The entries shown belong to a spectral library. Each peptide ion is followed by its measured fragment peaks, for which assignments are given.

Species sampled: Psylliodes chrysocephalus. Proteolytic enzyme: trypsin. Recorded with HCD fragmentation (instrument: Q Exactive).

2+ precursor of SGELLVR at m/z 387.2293
55.594|27
55.596|34
59.085|16
60.045|477 "a1"
60.048|25
65.771|15
67.098|16
70.066|70
71.224|17
71.631|20
72.081|239 "imm V"
74.061|115
83.598|24
84.045|171 "imm E-18"
84.082|82
86.097|869 "imm L/I"
86.103|31
102.055|557 "imm E"
117.066|428 "a2"
120.081|146
129.102|158
130.050|75
130.087|33
134.045|69
141.066|78
145.051|23
145.061|999 "b2"
147.113|121
150.718|20
157.096|29
157.133|64
158.093|28 "y1-17"
159.077|96 "internal-GE-28"
159.762|16
167.263|18
170.092|71
175.119|651 "y1"
180.102|75
183.112|21
185.165|41 "internal-LV-28"
187.071|256 "internal-GE"
187.108|23
191.066|82
194.140|71
197.128|117
198.087|21
199.181|43 "internal-LL-28"
201.122|20
213.161|25 "internal-LV"
215.139|78 "internal-EL-28"
221.128|28
225.125|32 "internal-EL-18"
227.114|37
227.175|18 "internal-LL"
238.082|20
242.150|24
243.134|85 "internal-EL"
244.166|39
246.109|99 "a3"
255.108|86
256.092|74 "b3-18"
257.160|92 "y2-17"
271.176|22
274.103|592 "b3"
274.187|465 "y2"
288.202|86
300.155|42 "internal-GEL"
305.093|32
305.131|42
320.710|32
330.181|23
338.207|34
340.199|23
342.165|18
349.220|248
355.720|25
359.193|24
369.178|28 "b4-18"
369.261|29 "y3-18"
370.246|28 "y3-17"
377.731|66
378.226|71 "parent-18^2"
437.270|22
464.686|20
482.345|23 "y4-18"
494.179|19
500.277|25
500.355|883 "y4"
557.377|114
611.389|69 "y5-18"
629.399|212 "y5"
686.421|85 "y6"
780.086|18
Reliability: 0.99